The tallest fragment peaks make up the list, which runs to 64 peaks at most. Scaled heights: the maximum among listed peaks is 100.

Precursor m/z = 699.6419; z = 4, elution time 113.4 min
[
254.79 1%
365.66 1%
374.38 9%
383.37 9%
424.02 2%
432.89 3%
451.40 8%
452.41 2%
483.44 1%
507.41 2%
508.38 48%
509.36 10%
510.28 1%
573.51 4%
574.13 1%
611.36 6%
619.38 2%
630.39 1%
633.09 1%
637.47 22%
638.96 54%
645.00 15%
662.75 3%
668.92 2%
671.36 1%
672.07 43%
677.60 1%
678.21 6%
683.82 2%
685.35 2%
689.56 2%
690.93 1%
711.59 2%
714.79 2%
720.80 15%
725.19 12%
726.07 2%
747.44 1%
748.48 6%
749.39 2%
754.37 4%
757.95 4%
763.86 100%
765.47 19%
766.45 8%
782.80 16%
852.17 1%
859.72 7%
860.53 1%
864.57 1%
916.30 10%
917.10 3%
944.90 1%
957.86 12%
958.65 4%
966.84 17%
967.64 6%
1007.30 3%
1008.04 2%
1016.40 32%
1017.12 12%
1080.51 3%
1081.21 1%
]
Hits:
1. [TMTpro]-FFRPHFLQAPGDLTVQEGK[TMTpro] (prob. 0.99)
Modified residues: a TMTpro tag on the N-terminus and a TMTpro tag on K19
Molecular formula: C118[13C]14H201N29[15N]4O33
Theoretical neutral mass: 2794.5416 Da
Bonds covered: 8 of 18
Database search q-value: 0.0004
Measured neutral mass: 2794.538 Da
Residues the ladder does not order: F1-A9, P10-D12
Peaks accounted for: 451.40 y1, 508.38 y2, 637.47 y3, 765.47 y4, 383.37 y4++, 432.89 y5++, 725.19 b9++, 859.72 b12++, 573.51 b12+++, 916.30 b13++, 966.84 b14++, 645.00 b14+++, 1016.40 b15++, 1080.51 b16++, 720.80 b16+++, 763.86 b17+++, 782.80 b18+++, 748.48 y4-NH3, 957.86 b14-H2O++, 1007.30 b15-H2O++, 509.36 y2 M+1, 749.39 y4-NH3 M+1, 766.45 y4 M+1

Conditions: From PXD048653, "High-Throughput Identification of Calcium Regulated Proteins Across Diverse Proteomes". The sample was obtained from Homo sapiens. The proteins were cleaved with trypsin. MS2 spectra: CID, acquired on Orbitrap Eclipse. Fragment tolerance: 0.5 m/z.